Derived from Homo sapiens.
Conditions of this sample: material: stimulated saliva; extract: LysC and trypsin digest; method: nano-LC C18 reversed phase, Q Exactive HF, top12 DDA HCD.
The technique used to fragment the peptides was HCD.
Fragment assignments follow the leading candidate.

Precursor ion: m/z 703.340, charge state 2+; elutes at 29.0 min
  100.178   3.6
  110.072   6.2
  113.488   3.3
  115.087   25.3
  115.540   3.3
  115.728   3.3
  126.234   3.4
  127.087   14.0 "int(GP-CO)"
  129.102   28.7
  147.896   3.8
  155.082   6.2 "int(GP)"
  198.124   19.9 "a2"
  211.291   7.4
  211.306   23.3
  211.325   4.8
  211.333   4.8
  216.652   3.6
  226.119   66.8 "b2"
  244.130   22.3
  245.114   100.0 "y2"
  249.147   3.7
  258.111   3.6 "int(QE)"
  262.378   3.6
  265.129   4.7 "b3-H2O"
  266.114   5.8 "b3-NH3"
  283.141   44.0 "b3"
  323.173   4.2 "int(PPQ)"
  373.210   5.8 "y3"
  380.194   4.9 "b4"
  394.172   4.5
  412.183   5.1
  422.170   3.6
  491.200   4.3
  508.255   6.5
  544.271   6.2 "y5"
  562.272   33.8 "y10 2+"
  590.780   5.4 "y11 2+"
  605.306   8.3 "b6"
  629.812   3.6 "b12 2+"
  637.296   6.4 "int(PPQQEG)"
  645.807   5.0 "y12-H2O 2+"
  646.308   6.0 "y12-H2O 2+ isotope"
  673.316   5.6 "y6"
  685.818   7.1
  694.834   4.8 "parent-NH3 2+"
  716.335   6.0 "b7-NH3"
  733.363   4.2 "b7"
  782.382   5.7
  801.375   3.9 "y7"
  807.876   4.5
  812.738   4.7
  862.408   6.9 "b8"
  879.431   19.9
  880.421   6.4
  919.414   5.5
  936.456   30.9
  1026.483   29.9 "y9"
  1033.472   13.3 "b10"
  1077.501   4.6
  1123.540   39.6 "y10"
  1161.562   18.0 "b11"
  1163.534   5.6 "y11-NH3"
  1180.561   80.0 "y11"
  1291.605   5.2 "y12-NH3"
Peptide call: PQGPPQQEGNKPQ(+0.98) (prob. 99%)
Modified residues: deamidation on Q13; Chemical formula: C59H92N18O22; Calculated mass: 1404.6634 Da; From protein: Basic salivary proline-rich protein 4 (PRB4, P10163); Position in protein: 246-258; Taxon: Homo sapiens